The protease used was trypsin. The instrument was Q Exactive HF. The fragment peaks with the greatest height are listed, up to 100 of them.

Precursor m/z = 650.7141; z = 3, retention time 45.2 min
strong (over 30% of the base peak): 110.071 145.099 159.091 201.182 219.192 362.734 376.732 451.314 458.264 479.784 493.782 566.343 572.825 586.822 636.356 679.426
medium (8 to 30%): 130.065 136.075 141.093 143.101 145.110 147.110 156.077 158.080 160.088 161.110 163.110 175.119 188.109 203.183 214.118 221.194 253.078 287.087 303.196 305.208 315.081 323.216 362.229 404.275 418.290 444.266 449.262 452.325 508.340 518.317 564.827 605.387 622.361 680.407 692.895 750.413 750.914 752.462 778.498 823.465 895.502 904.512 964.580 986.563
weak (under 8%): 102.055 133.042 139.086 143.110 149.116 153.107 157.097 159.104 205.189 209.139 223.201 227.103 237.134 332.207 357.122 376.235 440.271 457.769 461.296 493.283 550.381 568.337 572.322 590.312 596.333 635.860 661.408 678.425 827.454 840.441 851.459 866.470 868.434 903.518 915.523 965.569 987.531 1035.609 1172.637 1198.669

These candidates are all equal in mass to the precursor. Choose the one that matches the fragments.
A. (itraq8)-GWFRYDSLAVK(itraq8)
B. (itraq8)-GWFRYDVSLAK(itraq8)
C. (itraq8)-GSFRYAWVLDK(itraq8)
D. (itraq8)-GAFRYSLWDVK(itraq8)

(C)
Matched b and y ions stand at 4 for A, 3 for B, 16 for C and 5 for D.

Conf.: high
Peaks accounted for: y1 (451.314), y2 (566.343), y3 (679.426), y4 (778.498), y5 (964.580), y6 (1035.609), y6(2+) (518.317), y7 (1198.669), b1 (362.229), b2 (449.262), b3 (596.333), b7 (1172.637), b7(2+) (586.822), b8(2+) (636.356), b9(2+) (692.895), b10(2+) (750.413), y3-H2O (661.408), a3 (568.337), imm Y (136.075), imm W (159.091), b10(2+) M+1 (750.914)